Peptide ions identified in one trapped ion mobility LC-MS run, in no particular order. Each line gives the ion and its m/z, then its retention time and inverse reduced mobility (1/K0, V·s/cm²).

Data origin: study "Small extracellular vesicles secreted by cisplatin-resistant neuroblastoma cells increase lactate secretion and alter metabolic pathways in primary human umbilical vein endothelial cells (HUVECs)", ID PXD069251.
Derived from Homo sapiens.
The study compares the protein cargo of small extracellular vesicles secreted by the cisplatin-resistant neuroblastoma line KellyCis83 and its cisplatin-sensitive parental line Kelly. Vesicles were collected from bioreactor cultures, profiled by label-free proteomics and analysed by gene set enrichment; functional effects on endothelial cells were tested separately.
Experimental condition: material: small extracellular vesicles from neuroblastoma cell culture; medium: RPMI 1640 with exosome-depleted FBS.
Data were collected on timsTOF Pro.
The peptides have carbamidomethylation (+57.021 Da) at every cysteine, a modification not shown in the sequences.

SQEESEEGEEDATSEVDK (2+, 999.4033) RT 14.8 min; 1/K0 = 1.110
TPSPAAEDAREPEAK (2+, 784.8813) RT 10.7 min; 1/K0 = 1.031
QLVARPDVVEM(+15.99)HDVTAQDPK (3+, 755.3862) RT 20.5 min; 1/K0 = 0.990
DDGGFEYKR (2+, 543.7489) RT 12.3 min; 1/K0 = 0.866
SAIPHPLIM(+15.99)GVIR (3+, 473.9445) RT 30.6 min; 1/K0 = 0.805
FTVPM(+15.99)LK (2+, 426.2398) RT 29.5 min; 1/K0 = 0.782
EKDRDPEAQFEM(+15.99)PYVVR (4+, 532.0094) RT 24.1 min; 1/K0 = 0.823
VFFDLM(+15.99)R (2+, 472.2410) RT 33.5 min; 1/K0 = 0.804
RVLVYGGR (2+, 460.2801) RT 11.9 min; 1/K0 = 0.820
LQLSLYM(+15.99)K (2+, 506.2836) RT 28.6 min; 1/K0 = 0.850
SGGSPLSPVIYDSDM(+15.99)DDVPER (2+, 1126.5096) RT 34.6 min; 1/K0 = 1.198
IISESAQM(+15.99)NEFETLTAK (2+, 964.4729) RT 31.7 min; 1/K0 = 1.133
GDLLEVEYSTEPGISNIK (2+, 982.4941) RT 40.4 min; 1/K0 = 1.136
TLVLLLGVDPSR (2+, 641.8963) RT 46.5 min; 1/K0 = 0.929
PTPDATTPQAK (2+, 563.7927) RT 10.1 min; 1/K0 = 0.861
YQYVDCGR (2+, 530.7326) RT 13.3 min; 1/K0 = 0.859
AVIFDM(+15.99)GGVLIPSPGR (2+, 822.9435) RT 42.6 min; 1/K0 = 1.046
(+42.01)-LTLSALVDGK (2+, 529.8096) RT 41.5 min; 1/K0 = 0.845
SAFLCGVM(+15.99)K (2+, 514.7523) RT 21.4 min; 1/K0 = 0.829
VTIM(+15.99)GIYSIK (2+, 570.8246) RT 32.3 min; 1/K0 = 0.886
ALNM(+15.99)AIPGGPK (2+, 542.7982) RT 18.6 min; 1/K0 = 0.845
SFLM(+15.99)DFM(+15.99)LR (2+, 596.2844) RT 42.3 min; 1/K0 = 0.898